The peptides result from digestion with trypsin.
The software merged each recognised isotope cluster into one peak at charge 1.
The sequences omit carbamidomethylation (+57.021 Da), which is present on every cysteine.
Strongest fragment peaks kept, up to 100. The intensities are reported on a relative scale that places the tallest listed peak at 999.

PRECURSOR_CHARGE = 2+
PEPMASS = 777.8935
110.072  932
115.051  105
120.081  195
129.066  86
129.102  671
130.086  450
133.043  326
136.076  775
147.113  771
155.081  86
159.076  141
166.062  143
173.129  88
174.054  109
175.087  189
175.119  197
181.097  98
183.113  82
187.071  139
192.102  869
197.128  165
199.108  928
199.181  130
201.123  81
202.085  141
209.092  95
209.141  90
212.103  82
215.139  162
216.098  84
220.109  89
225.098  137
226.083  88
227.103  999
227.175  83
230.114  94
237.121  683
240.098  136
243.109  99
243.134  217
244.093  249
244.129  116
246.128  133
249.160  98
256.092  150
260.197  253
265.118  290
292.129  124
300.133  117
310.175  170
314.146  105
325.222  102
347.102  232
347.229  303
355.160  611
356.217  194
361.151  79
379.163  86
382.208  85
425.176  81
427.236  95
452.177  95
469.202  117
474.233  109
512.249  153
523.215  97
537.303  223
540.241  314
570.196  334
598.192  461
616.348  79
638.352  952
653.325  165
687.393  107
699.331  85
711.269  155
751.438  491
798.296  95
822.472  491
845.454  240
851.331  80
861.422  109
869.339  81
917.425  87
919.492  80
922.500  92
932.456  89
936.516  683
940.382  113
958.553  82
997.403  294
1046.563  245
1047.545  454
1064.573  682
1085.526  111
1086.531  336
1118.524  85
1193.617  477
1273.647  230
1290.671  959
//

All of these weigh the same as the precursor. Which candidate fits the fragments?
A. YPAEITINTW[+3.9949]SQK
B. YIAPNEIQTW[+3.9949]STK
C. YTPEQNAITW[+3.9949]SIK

The answer is YTPEQNAITW[+3.9949]SIK, option C. Matched fragment ions of the b and y series: 2 for A, 1 for B and 12 for C.

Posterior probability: 90%
Assignments: 1290.671 is y11 | 638.352 is y5 | 136.076 is immonium Y | 147.113 is y1 | 237.121 is a2 | 936.516 is y8 | 1064.573 is y9 | 129.102 is y1-18 | 355.160 is internal PEQ | 751.438 is y6 | 822.472 is y7 | 1193.617 is y10 | 1047.545 is y9-17 | 130.086 is y1-17 | 540.241 is internal PEQNA | 347.229 is y3 | 265.118 is b2 | 260.197 is y2 | 1046.563 is y9-18 | 1273.647 is y11-17 | 537.303 is y4 | 653.325 is internal PEQNAI | 469.202 is internal PEQN | 314.146 is internal QNA | 379.163 is internal TW[+3.9949]S | 919.492 is y8-17 | 361.151 is internal TW[+3.9949]S-18